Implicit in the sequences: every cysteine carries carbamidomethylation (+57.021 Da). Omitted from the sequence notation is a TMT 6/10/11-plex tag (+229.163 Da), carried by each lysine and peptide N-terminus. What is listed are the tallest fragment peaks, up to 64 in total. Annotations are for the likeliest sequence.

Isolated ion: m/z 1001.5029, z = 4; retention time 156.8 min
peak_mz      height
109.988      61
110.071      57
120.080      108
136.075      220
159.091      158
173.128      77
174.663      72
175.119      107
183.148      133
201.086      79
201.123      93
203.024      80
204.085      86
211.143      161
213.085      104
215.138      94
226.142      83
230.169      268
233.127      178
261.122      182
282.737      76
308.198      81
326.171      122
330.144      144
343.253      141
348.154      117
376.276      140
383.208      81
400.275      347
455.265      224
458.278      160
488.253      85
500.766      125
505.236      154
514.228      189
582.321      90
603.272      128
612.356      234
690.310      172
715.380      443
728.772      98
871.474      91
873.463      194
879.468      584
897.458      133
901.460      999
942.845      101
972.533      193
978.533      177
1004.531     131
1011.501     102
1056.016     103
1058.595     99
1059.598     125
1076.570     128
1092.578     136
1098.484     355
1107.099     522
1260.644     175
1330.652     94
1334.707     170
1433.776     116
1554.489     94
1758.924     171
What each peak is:
y1	175.12
y8	879.47
y9	978.53
y10	1092.58
y12	1334.71
y13	1433.78
y16	1758.92
y20^2	1107.10
b2	400.28
b4	612.36
b9	897.46
b11	1011.50
PPL internal	308.20
LPN[Deamidated] internal	326.17
PPLF internal	455.27
immonium F	120.08
immonium Y	136.08
tag ion	230.17
Shortlist:
* GLPN[Deamidated]GGGGGGGSGSSSSSAEPPLFPDIVELNVGGQVYVTR (0.85)
PTMs: deamidation on N4; Molecular formula: C170[13C]4H273N46[15N]O61; Monoisotopic mass: 4001.9810 Da; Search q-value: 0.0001; Protein: BTB domain-containing protein (KCTD12, A0ABI7WJX0); Measured neutral mass: 4001.982 Da

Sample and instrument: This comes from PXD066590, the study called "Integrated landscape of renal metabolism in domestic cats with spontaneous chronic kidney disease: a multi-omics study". Derived from Felis catus. Sample details: material: kidney cortex. Enzymatic digestion was performed using trypsin. MS instrument: Orbitrap Fusion Lumos.